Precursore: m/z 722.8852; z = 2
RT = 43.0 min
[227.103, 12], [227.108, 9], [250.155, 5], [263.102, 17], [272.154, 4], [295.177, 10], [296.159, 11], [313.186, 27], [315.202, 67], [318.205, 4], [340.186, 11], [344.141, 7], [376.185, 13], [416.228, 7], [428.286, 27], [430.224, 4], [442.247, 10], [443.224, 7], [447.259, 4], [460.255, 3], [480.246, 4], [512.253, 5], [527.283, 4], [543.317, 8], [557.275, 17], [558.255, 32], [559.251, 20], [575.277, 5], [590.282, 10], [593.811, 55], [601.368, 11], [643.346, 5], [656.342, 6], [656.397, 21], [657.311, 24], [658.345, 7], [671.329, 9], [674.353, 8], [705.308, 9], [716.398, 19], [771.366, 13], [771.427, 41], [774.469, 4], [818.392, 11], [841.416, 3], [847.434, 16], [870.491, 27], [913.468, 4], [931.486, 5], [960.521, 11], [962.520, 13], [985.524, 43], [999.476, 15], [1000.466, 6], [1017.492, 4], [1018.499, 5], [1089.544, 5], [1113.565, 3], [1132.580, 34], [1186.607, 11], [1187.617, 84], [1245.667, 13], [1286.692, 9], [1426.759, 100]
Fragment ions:
  315.202 y3
  428.286 y4
  543.317 y5
  656.397 y6
  771.427 y7
  870.491 y8
  985.524 y9
  1132.580 y10
  1245.667 y11
  313.186 b3
  460.255 b4
  575.277 b5
  674.353 b6
  1017.492 b9
  295.177 b3-H2O
  296.159 b3-NH3
  442.247 b4-H2O
  443.224 b4-NH3
  557.275 b5-H2O
  558.255 b5-NH3
  656.342 b6-H2O
  657.311 b6-NH3
  771.366 b7-H2O
  999.476 b9-H2O
  1000.466 b9-NH3
  1113.565 b10-NH3
  263.102 FD internal
  376.185 LFD internal
  1018.499 b9 isotope
Suggested sequence: QALFDVDLDIPAK
Match probability: 99%
Modified residues: none
Formula: C66H105N15O21
Precursor mass error: -3.5 ppm
Backbone bonds with an ion: 9 of 12
Protein: Phosphate import ATP-binding protein PstB (pstB, B8GYG4)
Neutral mass: 1443.756 Da
Probably co-isolated: SAVPELMDALAAAGK (2+), giving y7 601.368, y9 847.434, y10 960.521, y12 1186.607

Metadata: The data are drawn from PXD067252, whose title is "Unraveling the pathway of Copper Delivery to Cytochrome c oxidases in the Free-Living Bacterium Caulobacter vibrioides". Biological source: Caulobacter vibrioides NA1000. Conditions of this sample: strain: NA1000; material: whole cells. Proteins were digested with trypsin. Instrument used: timsTOF Pro.